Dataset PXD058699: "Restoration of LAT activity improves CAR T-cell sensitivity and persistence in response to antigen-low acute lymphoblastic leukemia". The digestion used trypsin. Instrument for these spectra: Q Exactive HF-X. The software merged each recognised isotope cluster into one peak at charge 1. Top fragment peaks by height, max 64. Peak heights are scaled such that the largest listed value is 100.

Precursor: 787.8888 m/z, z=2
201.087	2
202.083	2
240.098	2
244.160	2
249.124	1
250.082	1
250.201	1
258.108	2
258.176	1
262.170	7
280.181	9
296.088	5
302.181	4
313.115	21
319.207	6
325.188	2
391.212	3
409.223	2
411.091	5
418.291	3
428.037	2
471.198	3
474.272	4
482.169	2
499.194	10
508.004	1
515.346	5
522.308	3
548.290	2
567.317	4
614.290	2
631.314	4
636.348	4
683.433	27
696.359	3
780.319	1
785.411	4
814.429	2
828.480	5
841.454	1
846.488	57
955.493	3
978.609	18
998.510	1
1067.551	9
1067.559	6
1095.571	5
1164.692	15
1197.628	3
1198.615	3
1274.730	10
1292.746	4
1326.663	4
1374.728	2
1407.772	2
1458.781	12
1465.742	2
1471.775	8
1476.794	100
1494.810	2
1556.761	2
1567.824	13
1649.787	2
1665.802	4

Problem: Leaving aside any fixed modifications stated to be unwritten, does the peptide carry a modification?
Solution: Yes, list phosphorylation on S1, a SILAC label on K5 and a SILAC label on K12.

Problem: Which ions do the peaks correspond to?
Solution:
y2-H2O 262.170
y2 280.181
b3-H3PO4 313.115
int(WK[Label:2H(4)]) 319.207
int(PLN) 325.188
y3-H2O 391.212
y3 409.223
b3 411.091
b4-H3PO4 499.194
y4 522.308
int(PLNLE) 567.317
b5-H3PO4 631.314
y5 636.348
int(PLNLEE) 696.359
y7-H2O 828.480
b7-H3PO4 841.454
y7 846.488
b8-H3PO4 955.493
y8 978.609
y9 1164.692
b10-H3PO4 1197.628
y10-H2O 1274.730
y10 1292.746
b11-H3PO4 1326.663
y11 1407.772

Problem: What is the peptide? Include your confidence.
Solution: {"S[Phospho]DQWK[Label:2H(4)]PLNLEEK[Label:2H(4)]": 0.99}

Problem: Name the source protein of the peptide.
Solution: Eukaryotic translation initiation factor 4 gamma 1 (EIF4G1, Q04637), residues 598 to 609.

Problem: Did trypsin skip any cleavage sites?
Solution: Count: 0.

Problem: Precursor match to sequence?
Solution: The calculated m/z is 787.8887, so the error is +0.1 ppm.

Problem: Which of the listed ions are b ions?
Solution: b3.